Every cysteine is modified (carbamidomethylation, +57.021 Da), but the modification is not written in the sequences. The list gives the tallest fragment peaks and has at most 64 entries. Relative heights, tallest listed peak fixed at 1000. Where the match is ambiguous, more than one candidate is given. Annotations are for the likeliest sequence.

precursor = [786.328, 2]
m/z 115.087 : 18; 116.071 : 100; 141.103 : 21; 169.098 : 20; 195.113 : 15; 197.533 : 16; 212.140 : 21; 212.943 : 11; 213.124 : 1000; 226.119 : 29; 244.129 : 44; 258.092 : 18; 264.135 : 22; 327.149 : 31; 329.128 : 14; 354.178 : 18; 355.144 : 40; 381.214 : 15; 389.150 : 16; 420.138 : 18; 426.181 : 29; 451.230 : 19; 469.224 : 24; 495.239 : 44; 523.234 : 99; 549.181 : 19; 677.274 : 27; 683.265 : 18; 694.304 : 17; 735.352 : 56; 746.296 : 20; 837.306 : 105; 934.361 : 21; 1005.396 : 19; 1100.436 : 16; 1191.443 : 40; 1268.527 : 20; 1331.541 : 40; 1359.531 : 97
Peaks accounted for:
ion	m/z
y1	116.071
internal PA-CO	141.103
internal PA	169.098
y2-H2O	195.113
y2	213.124
internal CP	258.092
internal CPA	329.128
internal CPP	355.144
y4	381.214
internal CVE	389.150
internal CCV	420.138
internal PCPA	426.181
internal PPCPA	523.234
internal CCVE	549.181
b5	677.274
y7	735.352
b6	837.306
b7	934.361
b9	1191.443
a11	1331.541
b11	1359.531
Putative peptide: KCCVECPPCPAPP
Estimated probability: 0.99
Chemical formula: C64H102N18O20S4 | Monoisotopic mass: 1570.6401 Da | Share of listed intensity explained: 82% | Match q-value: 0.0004 | Protein match: Immunoglobulin heavy constant gamma 2 (IGHG2, P01859) | Location: 101-113 | Organism: Homo sapiens | Observed mass: 1570.641 Da | Cleavage: one end was not made by the enzyme

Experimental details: Origin (species): Homo sapiens. Sample details: material: sputum. Digested with trypsin. Tandem mass spectra were obtained on Q Exactive HF.